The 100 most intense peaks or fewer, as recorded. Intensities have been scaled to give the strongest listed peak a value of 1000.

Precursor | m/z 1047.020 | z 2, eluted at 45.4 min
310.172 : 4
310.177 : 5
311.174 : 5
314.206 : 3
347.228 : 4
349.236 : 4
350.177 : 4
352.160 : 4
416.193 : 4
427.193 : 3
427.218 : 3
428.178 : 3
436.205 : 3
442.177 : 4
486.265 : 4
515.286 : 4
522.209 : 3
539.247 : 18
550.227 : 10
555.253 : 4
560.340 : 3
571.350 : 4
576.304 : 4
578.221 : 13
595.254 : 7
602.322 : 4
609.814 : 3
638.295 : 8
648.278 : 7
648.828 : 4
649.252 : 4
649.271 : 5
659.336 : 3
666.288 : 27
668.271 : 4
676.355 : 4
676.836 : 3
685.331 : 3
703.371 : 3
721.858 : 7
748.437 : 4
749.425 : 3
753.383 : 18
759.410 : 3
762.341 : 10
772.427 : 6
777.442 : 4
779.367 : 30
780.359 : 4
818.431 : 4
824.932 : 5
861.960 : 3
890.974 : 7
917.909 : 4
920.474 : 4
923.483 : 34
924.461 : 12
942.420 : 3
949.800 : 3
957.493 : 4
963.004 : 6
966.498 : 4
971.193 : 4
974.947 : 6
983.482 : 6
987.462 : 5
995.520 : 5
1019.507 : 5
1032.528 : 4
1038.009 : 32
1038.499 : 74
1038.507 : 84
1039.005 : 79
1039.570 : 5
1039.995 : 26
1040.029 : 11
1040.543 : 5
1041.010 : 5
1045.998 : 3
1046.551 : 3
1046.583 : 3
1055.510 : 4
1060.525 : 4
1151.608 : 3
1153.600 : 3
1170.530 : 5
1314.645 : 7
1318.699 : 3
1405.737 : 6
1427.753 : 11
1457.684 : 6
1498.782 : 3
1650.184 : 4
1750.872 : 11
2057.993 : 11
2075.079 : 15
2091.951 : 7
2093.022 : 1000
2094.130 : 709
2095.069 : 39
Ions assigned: 310.18 y2+ +YK, 539.25 y4+ +ND, 753.38 y6+ +TI, 923.48 y8+ +GI, 1038.51 y9+ +D, 1151.61 y10+ +I, 576.30 y10++, 1314.65 y11+ +Y, 1427.75 y12+ +L, 1498.78 y13+ +A, 818.43 y14++ +H, 1750.87 y15+ +D, 595.25 b5+, 666.29 b6+ +A, 779.37 b7+ +L, 942.42 b8+ +Y, 1055.51 b9+ +I, 1170.53 b10+ +D, 648.83 y11-H2O++, 578.22 b5-NH3+, 648.28 b6-H2O+, 649.25 b6-NH3+, 762.34 b7-NH3+, 638.30 a6+, 1038.01 p-H2O++, 1038.50 p-NH3++, 2093.02 p+, 1039.01 p-NH3++ iso1
Peptide call: QDVDHALYIDGITINDYK - 0.90
Modified residues: none
Chemical formula: C93H141N23O32
Explained intensity: 58%
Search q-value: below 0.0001
Source protein: Uncharacterized protein (D1632_13200, A0A3M7L9A7)
Protein positions: 109-126
Measured neutral mass: 2092.025 Da

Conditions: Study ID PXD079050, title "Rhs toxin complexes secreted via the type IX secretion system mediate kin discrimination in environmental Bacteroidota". Organism: Chryseobacterium nematophagum. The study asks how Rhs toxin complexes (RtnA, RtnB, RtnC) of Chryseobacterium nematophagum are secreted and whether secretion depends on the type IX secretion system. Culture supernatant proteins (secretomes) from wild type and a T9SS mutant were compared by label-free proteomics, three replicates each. Experimental condition: material: culture supernatant (secreted proteins); genotype: wild type; time: overnight culture; extract: TCA precipitation. Protease used: trypsin. The data come from timsTOF HT.